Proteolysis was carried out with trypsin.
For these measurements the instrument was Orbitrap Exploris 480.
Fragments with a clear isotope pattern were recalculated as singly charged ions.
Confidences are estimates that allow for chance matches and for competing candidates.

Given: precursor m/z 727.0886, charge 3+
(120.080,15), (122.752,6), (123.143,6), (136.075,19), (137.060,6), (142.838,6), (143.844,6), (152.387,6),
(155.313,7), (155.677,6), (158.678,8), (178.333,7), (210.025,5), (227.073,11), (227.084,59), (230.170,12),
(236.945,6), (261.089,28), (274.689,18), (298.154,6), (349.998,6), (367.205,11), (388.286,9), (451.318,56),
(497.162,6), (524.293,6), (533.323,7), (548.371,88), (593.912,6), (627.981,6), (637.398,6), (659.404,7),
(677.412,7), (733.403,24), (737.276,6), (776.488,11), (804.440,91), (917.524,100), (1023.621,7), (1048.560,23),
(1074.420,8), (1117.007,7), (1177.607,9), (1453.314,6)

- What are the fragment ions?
  - b6, 917.524
- b5, 804.440
- y2, 548.371
- y1, 451.318
- internal ME, 261.089
- b4, 733.403
- b7, 1048.560
- y2++, 274.689
- y4, 776.488
- b8, 1177.607
- y3, 677.412
- b2, 533.323
- y3-H2O, 659.404

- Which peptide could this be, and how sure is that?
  {"[TMTpro]-LDEAALMEILVEPK[TMTpro]": "near certain"}

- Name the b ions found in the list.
  b2, b4, b5, b6, b7 and b8.

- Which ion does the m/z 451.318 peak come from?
  The ion y1 gives the peak at m/z 451.318; it corresponds to the last residue (K), charge 1+.